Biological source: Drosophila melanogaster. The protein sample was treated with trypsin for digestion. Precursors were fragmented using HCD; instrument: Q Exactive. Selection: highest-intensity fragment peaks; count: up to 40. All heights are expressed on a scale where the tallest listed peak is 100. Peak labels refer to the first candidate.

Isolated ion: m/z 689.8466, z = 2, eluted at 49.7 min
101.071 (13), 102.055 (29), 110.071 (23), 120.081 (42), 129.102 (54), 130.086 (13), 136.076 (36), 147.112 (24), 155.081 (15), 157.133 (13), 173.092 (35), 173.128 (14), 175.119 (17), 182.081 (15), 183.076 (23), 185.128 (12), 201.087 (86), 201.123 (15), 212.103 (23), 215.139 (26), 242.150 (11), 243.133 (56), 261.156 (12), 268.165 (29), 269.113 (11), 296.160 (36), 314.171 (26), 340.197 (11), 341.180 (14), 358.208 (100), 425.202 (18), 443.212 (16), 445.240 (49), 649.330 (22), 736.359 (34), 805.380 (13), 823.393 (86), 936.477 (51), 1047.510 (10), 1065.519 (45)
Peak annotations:
m/z 102.055: a1
m/z 120.081: immonium F
m/z 129.102: y1-H2O
m/z 130.086: y1-NH3
m/z 147.112: y1
m/z 157.133: internal-AI-CO
m/z 173.092: a2
m/z 173.128: internal-LS-CO
m/z 183.076: b2-H2O
m/z 185.128: internal-AI
m/z 201.087: b2
m/z 201.123: internal-LS
m/z 212.103: internal-PN
m/z 215.139: internal-IE-CO
m/z 243.133: internal-IE
m/z 261.156: y2
m/z 296.160: b3-H2O
m/z 314.171: b3
m/z 340.197: y3-H2O
m/z 341.180: y3-NH3
m/z 358.208: y3
m/z 425.202: b4-H2O
m/z 443.212: b4
m/z 445.240: y4
m/z 649.330: y6
m/z 736.359: y7
m/z 805.380: y8-H2O
m/z 823.393: y8
m/z 936.477: y9
m/z 1047.510: y10-H2O
m/z 1065.519: y10
Proposed peptide: EAIELSSGFSPNK - 99%
Theoretical neutral mass: 1377.6776 Da
Precursor error: +0.8 ppm
Bond coverage: 10 of 12
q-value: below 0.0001
Taxon: Drosophila melanogaster
Precursor neutral mass: 1377.679 Da
Order taken from the database: E1-A2, G8-F9